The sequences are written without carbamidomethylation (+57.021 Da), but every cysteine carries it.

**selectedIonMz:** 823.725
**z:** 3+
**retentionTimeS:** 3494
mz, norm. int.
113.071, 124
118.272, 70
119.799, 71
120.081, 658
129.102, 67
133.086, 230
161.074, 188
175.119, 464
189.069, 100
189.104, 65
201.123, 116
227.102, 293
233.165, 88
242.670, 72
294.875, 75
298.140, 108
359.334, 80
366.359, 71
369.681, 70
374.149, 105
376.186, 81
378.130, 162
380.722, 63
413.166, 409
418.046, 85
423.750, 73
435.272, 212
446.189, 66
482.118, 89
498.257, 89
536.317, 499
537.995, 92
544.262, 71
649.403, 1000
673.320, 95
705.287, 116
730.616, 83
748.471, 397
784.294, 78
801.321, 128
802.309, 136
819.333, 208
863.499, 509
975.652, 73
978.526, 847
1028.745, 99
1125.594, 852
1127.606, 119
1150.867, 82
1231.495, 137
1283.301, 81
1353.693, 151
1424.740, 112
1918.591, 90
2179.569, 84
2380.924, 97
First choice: GMGQTETNPEADLFDDVITFIR - secure, 99%
Molecular formula: C107H165N27O38S | Share of listed intensity explained: 74% | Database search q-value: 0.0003 | Precursor neutral mass: 2468.153 Da | Order not shown by the fragments: G1-M2, G3-Q4, T5-T7, P9-E10, A11-D12, F20-I21
Explained peaks: y5+ 649.403; y9+ 1125.594; y8+ 978.526; imm. F 120.081; y7+ 863.499; y4+ 536.317; y1+ 175.119; internal PEAD 413.166; y6+ 748.471; internal PE 227.102; y3+ 435.272; b8+ 819.333; a2+ 161.074; internal FDD 378.130; b12+ 1231.495; b8-NH3+ 802.309; b8-H2O+ 801.321; b7+ 705.287; y12+ 1424.740; internal PEA 298.140; b4+ 374.149; b2+ 189.069; internal PEADLF 673.320; internal DLF 376.186; internal TETN 446.189

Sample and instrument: The digest was prepared with trypsin. Spectra were acquired on Q Exactive.